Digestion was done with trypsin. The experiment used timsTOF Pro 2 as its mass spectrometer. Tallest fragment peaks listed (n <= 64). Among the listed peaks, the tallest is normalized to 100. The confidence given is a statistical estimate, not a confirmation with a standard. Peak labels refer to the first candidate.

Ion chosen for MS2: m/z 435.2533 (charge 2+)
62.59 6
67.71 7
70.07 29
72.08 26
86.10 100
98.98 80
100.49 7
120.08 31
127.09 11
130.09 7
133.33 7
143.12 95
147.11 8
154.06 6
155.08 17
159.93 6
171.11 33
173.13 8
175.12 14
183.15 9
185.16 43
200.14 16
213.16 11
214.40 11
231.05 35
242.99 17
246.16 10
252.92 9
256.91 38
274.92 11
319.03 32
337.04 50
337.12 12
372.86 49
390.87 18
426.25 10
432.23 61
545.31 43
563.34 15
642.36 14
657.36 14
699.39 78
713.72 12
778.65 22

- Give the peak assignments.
  imm L/I 86.10; a2 143.12; y6 699.39; y3 432.23; y4 545.31; b2 171.11; imm P 70.07; internal-GP 155.08; a3 200.14; y1 175.12; y5 642.36; internal-GP-CO 127.09; y2 246.16; prec-H2O 2+ 426.25

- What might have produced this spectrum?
  GLGPLWAR (99%)

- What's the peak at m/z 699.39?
  mz=699.39; ion=y6; description=the last 6 residues (GPLWAR), charge 1+